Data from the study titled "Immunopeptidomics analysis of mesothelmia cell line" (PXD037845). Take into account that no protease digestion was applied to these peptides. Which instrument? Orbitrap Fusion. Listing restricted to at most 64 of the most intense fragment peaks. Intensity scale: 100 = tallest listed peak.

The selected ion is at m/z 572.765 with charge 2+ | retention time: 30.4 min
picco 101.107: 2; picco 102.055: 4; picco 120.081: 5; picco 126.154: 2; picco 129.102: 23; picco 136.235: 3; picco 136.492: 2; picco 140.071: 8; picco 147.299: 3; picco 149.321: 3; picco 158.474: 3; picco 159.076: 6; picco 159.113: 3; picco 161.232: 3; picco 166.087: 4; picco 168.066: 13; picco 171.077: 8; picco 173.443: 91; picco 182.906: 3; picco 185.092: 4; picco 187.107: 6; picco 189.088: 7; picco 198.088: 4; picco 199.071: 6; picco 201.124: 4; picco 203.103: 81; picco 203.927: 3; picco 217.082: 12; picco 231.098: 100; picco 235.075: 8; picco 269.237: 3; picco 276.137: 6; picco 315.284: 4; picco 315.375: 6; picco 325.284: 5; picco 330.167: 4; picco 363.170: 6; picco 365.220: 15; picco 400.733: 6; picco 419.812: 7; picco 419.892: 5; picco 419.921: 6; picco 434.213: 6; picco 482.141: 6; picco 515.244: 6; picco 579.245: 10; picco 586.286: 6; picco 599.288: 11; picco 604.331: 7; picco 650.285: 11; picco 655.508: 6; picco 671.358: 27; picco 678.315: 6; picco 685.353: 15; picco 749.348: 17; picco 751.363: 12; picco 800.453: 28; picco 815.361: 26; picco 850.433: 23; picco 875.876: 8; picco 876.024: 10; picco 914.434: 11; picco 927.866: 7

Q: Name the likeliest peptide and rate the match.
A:
- TEVSESM(+15.99)KAF | 99%

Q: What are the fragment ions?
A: imm K at 101.107, imm E at 102.055, imm F at 120.081, y1 at 166.087, a2 at 203.103, b2 at 231.098, b3 at 330.167, internal-SM(+15.99)K at 363.170, y3 at 365.220, y5 at 599.288, y7-CH4SO at 751.363, y7 at 815.361, y8-CH4SO at 850.433, y8 at 914.434

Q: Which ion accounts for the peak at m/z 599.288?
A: m/z 599.288 = y5; the last 5 residues (SMKAF), charge 1+.

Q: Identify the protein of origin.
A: Protein ecdysoneless homolog (ECD, O95905), residues 451 to 460.

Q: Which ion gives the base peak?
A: The ion observed at m/z 231.098 is b2. It represents the first 2 residues (TE), charge 1+.